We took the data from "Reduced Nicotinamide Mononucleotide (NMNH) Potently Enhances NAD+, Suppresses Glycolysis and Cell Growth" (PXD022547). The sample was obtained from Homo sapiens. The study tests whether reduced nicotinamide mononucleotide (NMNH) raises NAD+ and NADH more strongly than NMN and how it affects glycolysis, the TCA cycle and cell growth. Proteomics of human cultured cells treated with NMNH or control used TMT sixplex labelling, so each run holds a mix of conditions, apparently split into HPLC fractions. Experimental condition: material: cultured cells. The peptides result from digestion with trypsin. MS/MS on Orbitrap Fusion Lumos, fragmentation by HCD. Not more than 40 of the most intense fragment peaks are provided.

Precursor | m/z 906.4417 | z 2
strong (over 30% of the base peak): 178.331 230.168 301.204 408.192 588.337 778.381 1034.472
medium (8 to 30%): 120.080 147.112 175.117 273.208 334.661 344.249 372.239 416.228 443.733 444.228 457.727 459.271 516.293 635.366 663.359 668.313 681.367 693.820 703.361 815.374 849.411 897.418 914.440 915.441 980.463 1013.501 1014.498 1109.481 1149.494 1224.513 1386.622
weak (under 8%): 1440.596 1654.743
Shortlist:
#1 (+229.16)-AASGFN(+0.98)AMEDAQTLR (prob. 99%)
Mods: a TMT 6/10/11-plex tag on the N-terminus and deamidation on N6 | Explained intensity: 68% | Backbone bonds with an ion: 11 of 14 | Neutral mass: 1810.869 Da | Order not fixed by the main ion series: A11-L14
Annotation: 175.117 -> y(1) | 588.337 -> y(5) | 703.361 -> y(6) | 1034.472 -> y(9) | 1149.494 -> y(10) | 301.204 -> b(1) | 372.239 -> b(2) | 459.271 -> b(3) | 516.293 -> b(4) | 663.359 -> b(5) | 778.381 -> b(6) | 849.411 -> b(7) | 980.463 -> b(8) | 1224.513 -> b(10) | 815.374 -> y(7)-NH3 | 408.192 -> y(7)-NH3++ | 273.208 -> a(1) | 344.249 -> a(2) | 635.366 -> a(5) | 897.418 -> precursor-H2O++ | 120.080 -> Imm-F | 230.168 -> whole tag